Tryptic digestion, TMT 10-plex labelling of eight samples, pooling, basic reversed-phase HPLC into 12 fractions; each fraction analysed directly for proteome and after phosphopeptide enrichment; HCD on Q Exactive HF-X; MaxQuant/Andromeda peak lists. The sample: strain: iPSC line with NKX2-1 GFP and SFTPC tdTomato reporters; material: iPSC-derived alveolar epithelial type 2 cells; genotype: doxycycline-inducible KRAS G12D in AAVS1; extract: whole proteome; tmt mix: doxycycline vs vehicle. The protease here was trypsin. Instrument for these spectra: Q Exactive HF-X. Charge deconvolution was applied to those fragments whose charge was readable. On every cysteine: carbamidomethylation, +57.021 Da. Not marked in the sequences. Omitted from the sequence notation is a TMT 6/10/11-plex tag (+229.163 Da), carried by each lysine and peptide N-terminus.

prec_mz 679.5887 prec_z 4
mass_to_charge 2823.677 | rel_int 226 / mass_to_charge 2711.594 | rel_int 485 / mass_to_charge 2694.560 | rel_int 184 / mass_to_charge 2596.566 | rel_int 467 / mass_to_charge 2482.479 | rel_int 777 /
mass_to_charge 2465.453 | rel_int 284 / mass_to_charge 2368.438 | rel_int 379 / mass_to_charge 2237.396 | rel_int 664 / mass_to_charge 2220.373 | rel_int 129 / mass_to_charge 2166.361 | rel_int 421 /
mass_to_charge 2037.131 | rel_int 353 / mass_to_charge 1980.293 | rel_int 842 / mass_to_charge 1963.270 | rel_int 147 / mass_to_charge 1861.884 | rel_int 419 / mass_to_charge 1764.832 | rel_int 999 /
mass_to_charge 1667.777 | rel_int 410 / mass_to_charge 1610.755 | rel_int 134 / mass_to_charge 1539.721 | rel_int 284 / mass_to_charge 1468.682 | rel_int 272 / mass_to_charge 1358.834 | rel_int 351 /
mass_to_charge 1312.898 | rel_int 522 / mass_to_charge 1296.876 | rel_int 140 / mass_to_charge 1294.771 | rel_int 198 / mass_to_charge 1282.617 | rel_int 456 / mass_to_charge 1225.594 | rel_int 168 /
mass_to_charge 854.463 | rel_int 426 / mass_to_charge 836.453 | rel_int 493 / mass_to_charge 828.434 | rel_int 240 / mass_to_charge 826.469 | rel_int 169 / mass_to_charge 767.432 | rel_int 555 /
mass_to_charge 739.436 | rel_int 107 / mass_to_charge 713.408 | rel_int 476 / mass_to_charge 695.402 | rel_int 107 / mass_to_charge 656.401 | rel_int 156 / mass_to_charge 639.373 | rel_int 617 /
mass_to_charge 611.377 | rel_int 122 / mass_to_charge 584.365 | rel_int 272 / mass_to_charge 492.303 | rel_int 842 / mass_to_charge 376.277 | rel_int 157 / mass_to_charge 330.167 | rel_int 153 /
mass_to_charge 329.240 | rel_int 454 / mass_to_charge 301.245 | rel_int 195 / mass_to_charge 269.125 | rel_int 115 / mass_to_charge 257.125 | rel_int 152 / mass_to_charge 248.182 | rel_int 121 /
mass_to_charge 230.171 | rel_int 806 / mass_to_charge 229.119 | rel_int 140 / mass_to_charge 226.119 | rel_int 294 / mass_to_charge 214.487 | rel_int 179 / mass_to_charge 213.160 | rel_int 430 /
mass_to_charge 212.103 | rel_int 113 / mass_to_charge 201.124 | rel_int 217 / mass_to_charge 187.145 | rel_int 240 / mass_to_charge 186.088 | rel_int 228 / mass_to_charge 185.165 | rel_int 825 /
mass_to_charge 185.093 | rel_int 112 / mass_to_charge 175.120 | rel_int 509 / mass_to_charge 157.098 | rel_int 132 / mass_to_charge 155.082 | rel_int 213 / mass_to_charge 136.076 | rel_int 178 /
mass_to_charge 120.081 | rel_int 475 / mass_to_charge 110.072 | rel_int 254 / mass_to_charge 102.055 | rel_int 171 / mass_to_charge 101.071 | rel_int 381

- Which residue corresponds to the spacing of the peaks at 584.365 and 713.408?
  The spacing of 129.043 matches glutamate (E), whose residue mass is 129.043.

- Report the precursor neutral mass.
  By the relation M = (m/z − 1.00728) × 4, M is 2714.326 Da.

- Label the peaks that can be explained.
  175.120 is y1+, 584.365 is y5+, 713.408 is y6+, 828.434 is y7+, 1225.594 is y12+, 1282.617 is y13+, 1468.682 is y15+, 1539.721 is y16+, 1610.755 is y17+, 1667.777 is y18+, 1764.832 is y19+, 1861.884 is y20+, 329.240 is b1+, 492.303 is b2+, 639.373 is b3+, 767.432 is b4+, 854.463 is b5+, 695.402 is y6-H2O+, 836.453 is b5-H2O+, 301.245 is a1+, 611.377 is a3+, 739.436 is a4+, 826.469 is a5+, 155.082 is PG internal, 157.098 is SP-CO internal, 185.093 is SP internal, 186.088 is GGA internal, 212.103 is GPG internal, 226.119 is PGA internal, 257.125 is GAAG internal, 269.125 is GPGG internal, 101.071 is imm(Q), 102.055 is imm(E), 120.081 is imm(F), 136.076 is imm(Y), 230.171 is whole tag

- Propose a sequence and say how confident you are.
  VYFQSPPGAAGEGPGGADDEGPVRR
Estimated probability: 0.99
Other possibilities: n/a

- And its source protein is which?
  Protein phosphatase 1 regulatory subunit 14B (PPP1R14B, Q96C90), residues 28 to 52.

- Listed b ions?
  b1, b2, b3, b4 and b5.

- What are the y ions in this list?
  y1, y5, y6, y7, y12, y13, y15, y16, y17, y18, y19 and y20.

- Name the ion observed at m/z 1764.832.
  Ion: y19+. m/z: 1764.832. Corresponds to the last 19 residues (PGAAGEGPGGADDEGPVRR), charge 1+.